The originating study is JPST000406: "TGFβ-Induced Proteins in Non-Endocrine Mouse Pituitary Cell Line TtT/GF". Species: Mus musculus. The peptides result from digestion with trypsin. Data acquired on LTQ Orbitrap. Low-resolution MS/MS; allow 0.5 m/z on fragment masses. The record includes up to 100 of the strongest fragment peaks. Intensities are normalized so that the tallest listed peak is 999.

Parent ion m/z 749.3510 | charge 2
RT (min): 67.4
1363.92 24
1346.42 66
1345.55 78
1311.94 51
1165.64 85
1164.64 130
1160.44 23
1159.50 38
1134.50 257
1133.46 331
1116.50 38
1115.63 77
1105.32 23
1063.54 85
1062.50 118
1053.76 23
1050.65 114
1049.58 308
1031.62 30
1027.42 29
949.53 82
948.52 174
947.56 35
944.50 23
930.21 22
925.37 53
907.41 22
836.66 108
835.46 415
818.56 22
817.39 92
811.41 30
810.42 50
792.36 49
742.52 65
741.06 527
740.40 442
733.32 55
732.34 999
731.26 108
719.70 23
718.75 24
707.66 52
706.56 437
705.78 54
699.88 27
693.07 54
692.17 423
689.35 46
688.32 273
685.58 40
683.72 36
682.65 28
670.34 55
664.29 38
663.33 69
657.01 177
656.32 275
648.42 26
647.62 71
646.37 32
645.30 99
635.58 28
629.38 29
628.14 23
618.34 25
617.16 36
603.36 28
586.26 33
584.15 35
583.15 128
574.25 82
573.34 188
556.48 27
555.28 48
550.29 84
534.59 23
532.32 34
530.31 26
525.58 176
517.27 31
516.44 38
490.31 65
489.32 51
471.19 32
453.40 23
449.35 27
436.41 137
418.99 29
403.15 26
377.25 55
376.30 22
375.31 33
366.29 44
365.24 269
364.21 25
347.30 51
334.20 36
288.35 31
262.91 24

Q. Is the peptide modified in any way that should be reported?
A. Yes, list a heavy SILAC label on K13.

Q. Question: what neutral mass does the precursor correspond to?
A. 1496.687 Da, calculated as (m/z − 1.00728) × 2.

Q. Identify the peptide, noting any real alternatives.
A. DAFDTLFDHAPDK(+6)
Estimated probability: 0.99

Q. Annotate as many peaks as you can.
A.
m/z 740.40: p-H2O++
m/z 692.17: y12++
m/z 835.46: y7+
m/z 1133.46: b10+
m/z 1049.58: y9+
m/z 656.32: y11++
m/z 688.32: y6+
m/z 365.24: y3+
m/z 1134.50: b10+ iso1
m/z 573.34: y5+
m/z 525.58: y9++
m/z 948.52: y8+
m/z 436.41: y4+
m/z 1164.64: y10+
m/z 583.15: y10++
m/z 1062.50: b9+
m/z 1050.65: y9+ iso1
m/z 645.30: b6-H2O+
m/z 817.39: y7-H2O+
m/z 1063.54: b9+ iso1
m/z 1165.64: y10+ iso1
m/z 550.29: b5+
m/z 949.53: y8+ iso1
m/z 574.25: y5+ iso1
m/z 1345.55: b12+
m/z 663.33: b6+
m/z 1346.42: b12+ iso1
m/z 670.34: y6-H2O+
m/z 925.37: b8+
m/z 347.30: y3-H2O+
m/z 810.42: b7+
m/z 792.36: b7-H2O+
m/z 555.28: y5-H2O+
m/z 689.35: y6+ iso1
m/z 366.29: y3+ iso1
m/z 664.29: b6+ iso1
m/z 334.20: b3+
m/z 532.32: b5-H2O+
m/z 646.37: b6-H2O+ iso1
m/z 1031.62: y9-H2O+
m/z 811.41: b7+ iso1
m/z 907.41: b8-H2O+
m/z 818.56: y7-H2O+ iso1

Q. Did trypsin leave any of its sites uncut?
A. No site was missed.

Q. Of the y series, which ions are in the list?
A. y3, y4, y5, y6, y7, y8, y9, y10, y11 and y12.

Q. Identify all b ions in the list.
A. b3, b5, b6, b7, b8, b9, b10 and b12.